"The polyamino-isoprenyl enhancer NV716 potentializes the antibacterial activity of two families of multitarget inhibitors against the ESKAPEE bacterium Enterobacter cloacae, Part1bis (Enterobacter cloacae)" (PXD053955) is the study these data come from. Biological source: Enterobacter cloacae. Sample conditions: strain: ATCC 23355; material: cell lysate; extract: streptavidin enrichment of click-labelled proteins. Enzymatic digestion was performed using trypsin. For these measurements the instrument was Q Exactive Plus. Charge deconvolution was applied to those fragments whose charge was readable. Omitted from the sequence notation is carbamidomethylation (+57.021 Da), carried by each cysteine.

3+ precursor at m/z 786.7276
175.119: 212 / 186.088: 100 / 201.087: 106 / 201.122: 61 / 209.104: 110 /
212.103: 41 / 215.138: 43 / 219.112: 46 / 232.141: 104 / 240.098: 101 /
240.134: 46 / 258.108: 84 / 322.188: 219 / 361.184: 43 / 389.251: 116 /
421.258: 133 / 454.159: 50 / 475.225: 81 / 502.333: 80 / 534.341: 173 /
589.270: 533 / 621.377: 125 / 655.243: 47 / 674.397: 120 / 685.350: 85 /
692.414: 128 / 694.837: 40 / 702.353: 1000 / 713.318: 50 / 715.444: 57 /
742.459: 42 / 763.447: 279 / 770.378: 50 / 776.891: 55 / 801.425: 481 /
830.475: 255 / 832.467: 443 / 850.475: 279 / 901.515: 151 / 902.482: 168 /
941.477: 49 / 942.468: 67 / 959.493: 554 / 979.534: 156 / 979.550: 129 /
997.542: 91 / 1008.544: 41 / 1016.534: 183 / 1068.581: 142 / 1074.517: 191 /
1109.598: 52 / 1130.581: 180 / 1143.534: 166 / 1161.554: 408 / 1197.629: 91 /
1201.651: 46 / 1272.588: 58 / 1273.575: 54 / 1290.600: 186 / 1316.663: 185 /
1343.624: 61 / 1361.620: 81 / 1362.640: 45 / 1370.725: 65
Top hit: AHLVLSAASFAESDGTVINNEGR [firm, 99%]
Chemical formula: C100H160N30O36; Theoretical neutral mass: 2357.1612 Da; Share of listed intensity explained: 75%; Cleavages seen: 21 of 22
Fragment assignments: 175.119 y1, 232.141 y2, 361.184 y3, 475.225 y4, 589.270 y5, 702.353 y6, 801.425 y7, 902.482 y8, 959.493 y9, 1074.517 y10, 1161.554 y11, 1290.600 y12, 1361.620 y13, 209.104 b2, 322.188 b3, 421.258 b4, 534.341 b5, 621.377 b6, 692.414 b7, 763.447 b8, 850.475 b9, 997.542 b10, 1068.581 b11, 1197.629 b12, 942.468 b19^2, 941.477 y9-18, 1143.534 y11-18, 1272.588 y12-18, 1273.575 y12-17, 1343.624 y13-18, 674.397 b7-18, 832.467 b9-18, 979.534 b10-18, 770.378 b16-18^2, 201.087 int. AE, 201.122 int. LS, 219.112 int. FA